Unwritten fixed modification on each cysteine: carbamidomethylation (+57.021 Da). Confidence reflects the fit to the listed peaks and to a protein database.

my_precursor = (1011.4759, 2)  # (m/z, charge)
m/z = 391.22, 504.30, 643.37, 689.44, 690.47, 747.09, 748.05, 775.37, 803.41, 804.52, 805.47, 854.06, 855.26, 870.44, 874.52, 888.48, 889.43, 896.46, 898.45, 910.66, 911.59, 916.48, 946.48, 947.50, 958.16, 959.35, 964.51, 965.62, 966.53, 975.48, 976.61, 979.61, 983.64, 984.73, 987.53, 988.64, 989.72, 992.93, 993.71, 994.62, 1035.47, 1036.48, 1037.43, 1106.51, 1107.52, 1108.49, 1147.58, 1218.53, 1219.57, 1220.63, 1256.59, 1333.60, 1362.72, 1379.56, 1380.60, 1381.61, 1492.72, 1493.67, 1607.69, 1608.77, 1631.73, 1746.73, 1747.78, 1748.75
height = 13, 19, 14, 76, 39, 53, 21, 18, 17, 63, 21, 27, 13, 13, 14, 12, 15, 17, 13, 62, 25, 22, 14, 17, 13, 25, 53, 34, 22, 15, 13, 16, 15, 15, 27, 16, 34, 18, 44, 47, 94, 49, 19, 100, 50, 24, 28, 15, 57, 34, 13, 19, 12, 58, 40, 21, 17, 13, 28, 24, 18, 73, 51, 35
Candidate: SDLVDLCLAACDGKLDEK
Certainty: confident, 99%
Explained intensity: 70%
What each peak is: 391.22 = y3+; 504.30 = y4+; 643.37 = b6+; 689.44 = y6+; 690.47 = y6+ iso1; 747.09 = y13++; 775.37 = a7+; 803.41 = b7+; 804.52 = y7+ or y14++; 854.06 = y15++; 888.48 = a8+; 898.45 = b8-H2O+; 910.66 = y16++; 916.48 = b8+; 946.48 = y8-H2O+; 947.50 = y8-NH3+; 964.51 = y8+; 965.62 = y8+ iso1; 987.53 = b9+; 988.64 = b9+ iso1; 1035.47 = y9+; 1036.48 = y9+ iso1; 1106.51 = y10+; 1107.52 = y10+ iso1; 1218.53 = b11+; 1219.57 = y11+; 1220.63 = y11+ iso1; 1333.60 = b12+; 1379.56 = y12+; 1380.60 = y12+ iso1; 1492.72 = y13+; 1493.67 = y13+ iso1; 1607.69 = y14+; 1608.77 = y14+ iso1; 1631.73 = b15+; 1746.73 = b16+; 1747.78 = b16+ iso1

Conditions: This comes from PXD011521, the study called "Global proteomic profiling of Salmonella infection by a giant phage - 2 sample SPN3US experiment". Proteins were proteolysed with trypsin. For these measurements the instrument was LTQ Orbitrap Velos. Expect fragment mass errors of up to 0.5 m/z.